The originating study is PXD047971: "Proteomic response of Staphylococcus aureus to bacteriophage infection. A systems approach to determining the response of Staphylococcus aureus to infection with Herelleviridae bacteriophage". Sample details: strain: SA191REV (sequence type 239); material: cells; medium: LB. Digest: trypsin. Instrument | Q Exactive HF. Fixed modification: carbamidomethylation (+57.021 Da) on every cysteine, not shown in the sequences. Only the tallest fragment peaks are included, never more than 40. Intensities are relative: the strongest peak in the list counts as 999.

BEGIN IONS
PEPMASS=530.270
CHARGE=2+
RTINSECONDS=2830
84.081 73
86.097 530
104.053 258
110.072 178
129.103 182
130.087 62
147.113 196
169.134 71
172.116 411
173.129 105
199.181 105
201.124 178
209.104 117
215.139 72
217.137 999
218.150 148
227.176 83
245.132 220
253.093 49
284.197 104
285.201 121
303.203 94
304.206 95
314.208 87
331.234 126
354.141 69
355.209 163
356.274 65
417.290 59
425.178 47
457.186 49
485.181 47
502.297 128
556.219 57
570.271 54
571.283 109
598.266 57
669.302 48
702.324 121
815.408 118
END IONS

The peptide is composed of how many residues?
9 residues in total.

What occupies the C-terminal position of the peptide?
Lysine, written K.

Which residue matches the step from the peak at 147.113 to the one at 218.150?
Observed difference: 71.037. Matching residue: alanine (A). Residue mass: 71.037.

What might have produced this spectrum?
MIIMTDHAK
P(correct): 0.99

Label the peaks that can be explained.
ion	m/z
y1	147.11
y2	218.15
y3	355.21
y5	571.28
y6	702.32
y7	815.41
b2	245.13
y1-H2O	129.10
y1-NH3	130.09
y2-NH3	201.12
a2	217.14
internal-II-CO	199.18
internal-HA	209.10
internal-II	227.18
internal-DH	253.09
internal-TDH	354.14
internal-TDHA	425.18
internal-MTDH	485.18
imm. K-NH3	84.08
imm. L/I	86.10
imm. M	104.05
imm. H	110.07

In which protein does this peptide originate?
Iron citrate ABC transporter substrate-binding protein (D7S40_09445, A0A641A761), residues 260 to 268; the same sequence is also encoded elsewhere (other genes: 7).

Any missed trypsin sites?
No missed sites.

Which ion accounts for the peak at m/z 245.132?
The peak at m/z 245.132 is b2: the first 2 residues (MI), charge 1+.